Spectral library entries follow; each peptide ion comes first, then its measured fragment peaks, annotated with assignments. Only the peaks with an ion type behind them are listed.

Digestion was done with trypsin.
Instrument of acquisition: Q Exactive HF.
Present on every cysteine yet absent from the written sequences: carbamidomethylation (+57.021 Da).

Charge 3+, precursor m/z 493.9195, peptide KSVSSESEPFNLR
102.055 / 39 = E immonium
120.081 / 33 = F immonium
159.113 / 2 = internal SV-CO
169.096 / 3 = internal SV-H2O
175.119 / 25 = y1
187.107 / 3 = internal SV
189.086 / 6 = internal SE-CO
199.071 / 21 = internal SE-H2O
217.080 / 9 = internal SE
217.134 / 16 = internal PF-CO
245.127 / 7 = internal PF
262.117 / 4 = internal FN
271.176 / 4 = y2-NH3
288.201 / 8 = y2
297.191 / 2 = b3-H2O
304.112 / 2 = internal SSE
315.201 / 3 = b3
323.686 / 36 = y5++
359.169 / 9 = internal PFN
384.224 / 3 = b4-H2O
385.220 / 3 = y3-NH3
402.246 / 26 = y3
471.255 / 7 = b5-H2O
489.266 / 7 = b5
532.286 / 3 = y4-NH3
549.313 / 48 = y4
600.301 / 7 = b6-H2O
618.306 / 11 = b6
629.337 / 6 = y5-NH3
646.366 / 100 = y5
687.327 / 13 = b7-H2O
705.337 / 9 = b7
757.391 / 6 = y6-H2O
775.408 / 3 = y6
862.443 / 3 = y7
Assignment confidence: 0.99